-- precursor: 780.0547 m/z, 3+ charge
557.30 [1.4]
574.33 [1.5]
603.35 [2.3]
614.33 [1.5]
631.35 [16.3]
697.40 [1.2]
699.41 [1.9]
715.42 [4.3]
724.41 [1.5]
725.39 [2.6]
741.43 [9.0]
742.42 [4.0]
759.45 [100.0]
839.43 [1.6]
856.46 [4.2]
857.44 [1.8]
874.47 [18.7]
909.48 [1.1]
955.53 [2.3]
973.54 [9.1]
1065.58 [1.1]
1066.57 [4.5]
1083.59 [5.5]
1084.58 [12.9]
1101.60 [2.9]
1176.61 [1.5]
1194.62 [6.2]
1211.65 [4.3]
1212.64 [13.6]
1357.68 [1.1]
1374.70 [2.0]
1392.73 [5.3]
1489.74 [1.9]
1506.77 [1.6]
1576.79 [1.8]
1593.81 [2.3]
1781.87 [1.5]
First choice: IANELGM(+15.99)SNYQQVDKGNLTAR
Est. probability: 90%
Close rivals: none
Formula: C97H160N30O35S
Error: +1.7 ppm
Intensity explained: 87%
Backbone bonds with an ion: 9 of 20
From protein: Small, acid-soluble spore protein alpha (sspA, Q183C2)
Position in protein: 26-46
Species: Clostridioides difficile
Measured neutral mass: 2337.142 Da
Termini: one end was not made by the enzyme
Residues the ladder does not order: I1-M7, Y10-Q11, N17-R21
Assignments:
557.30 [1.4] = y5-NH3
574.33 [1.5] = y5
603.35 [2.3] = none
614.33 [1.5] = y6-NH3
631.35 [16.3] = y6
697.40 [1.2] = none
699.41 [1.9] = none
715.42 [4.3] = none
724.41 [1.5] = none
725.39 [2.6] = none
741.43 [9.0] = y7-H2O
742.42 [4.0] = y7-NH3
759.45 [100.0] = y7
839.43 [1.6] = none
856.46 [4.2] = y8-H2O
857.44 [1.8] = y8-NH3
874.47 [18.7] = y8
909.48 [1.1] = none
955.53 [2.3] = y9-H2O
973.54 [9.1] = y9
1065.58 [1.1] = none
1066.57 [4.5] = none
1083.59 [5.5] = y10-H2O
1084.58 [12.9] = y10-NH3
1101.60 [2.9] = y10
1176.61 [1.5] = none
1194.62 [6.2] = none
1211.65 [4.3] = y11-H2O
1212.64 [13.6] = y11-NH3
1357.68 [1.1] = none
1374.70 [2.0] = y12-H2O
1392.73 [5.3] = y12
1489.74 [1.9] = y13-NH3
1506.77 [1.6] = y13
1576.79 [1.8] = y14-NH3
1593.81 [2.3] = y14
1781.87 [1.5] = none

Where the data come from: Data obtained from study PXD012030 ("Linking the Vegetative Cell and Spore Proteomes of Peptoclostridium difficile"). The sample was taken from Clostridioides difficile 630. Sample conditions: strain: 630; method: 15N metabolic labelling; ZIC-HILIC fractionation; nanoLC FT-ICR MS/MS. Peptides were produced with trypsin as the protease.